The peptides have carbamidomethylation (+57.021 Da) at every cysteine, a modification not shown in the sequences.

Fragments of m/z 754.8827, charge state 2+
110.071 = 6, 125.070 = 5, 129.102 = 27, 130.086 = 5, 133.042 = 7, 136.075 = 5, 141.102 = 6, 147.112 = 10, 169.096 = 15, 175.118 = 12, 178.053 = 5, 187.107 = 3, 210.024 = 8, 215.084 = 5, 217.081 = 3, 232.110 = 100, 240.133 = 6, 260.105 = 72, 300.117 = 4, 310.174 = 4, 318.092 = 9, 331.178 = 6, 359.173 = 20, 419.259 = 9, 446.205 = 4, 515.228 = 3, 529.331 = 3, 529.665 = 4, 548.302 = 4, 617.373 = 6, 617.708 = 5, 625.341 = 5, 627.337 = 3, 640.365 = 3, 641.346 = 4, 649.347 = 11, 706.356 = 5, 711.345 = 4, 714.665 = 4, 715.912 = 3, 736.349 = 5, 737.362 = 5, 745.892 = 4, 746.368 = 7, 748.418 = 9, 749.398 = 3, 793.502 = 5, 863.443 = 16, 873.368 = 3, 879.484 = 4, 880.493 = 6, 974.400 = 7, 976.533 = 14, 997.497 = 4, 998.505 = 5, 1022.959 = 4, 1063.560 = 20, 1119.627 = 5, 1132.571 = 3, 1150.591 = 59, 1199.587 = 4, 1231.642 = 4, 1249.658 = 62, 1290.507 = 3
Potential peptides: {"CVVSSLDVTESGKK": "firm, 99%"}
Chemical formula: C62H109N17O24S
Mass error: -2.9 ppm
Precursor neutral mass: 1507.751 Da
Residues whose order the peaks leave open: C1-V2, S11-K13
Interpreted peaks:
y1	147.11
y4	419.26
y5	548.30
y6	649.35
y7	748.42
y8	863.44
y9	976.53
y10	1063.56
y11	1150.59
y12	1249.66
b2	260.11
b3	359.17
b4	446.21
y1-H2O	129.10
y1-NH3	130.09
y11-H2O	1132.57
y12-H2O	1231.64
b5-H2O	515.23
a1	133.04
a2	232.11
a3	331.18
p-NH3(2+)	746.37
internal-VS-H2O	169.10
internal-VS	187.11
internal-ES	217.08

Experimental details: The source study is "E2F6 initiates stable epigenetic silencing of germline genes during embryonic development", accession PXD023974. The sample under study is from Mus musculus. The sample: strain: E14TG2a embryonic stem cells; material: nuclear extract; genotype: 3xHA-E2F6 expressing; treatment: anti-HA immunoprecipitation. MS/MS acquired on Q Exactive Plus.